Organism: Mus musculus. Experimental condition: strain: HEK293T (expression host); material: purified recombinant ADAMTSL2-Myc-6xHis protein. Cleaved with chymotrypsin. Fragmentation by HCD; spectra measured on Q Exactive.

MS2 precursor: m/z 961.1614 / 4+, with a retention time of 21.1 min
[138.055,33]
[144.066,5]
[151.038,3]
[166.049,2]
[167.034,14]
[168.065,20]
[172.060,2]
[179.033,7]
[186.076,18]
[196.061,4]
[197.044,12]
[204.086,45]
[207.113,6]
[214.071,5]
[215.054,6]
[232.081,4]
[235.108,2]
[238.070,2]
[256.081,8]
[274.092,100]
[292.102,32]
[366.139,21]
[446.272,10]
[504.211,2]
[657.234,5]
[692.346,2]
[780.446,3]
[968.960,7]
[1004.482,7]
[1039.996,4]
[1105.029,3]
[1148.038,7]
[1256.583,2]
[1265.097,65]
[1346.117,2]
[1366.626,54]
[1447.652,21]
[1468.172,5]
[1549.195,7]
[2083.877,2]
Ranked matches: not identified
Observed mass: 3840.616 Da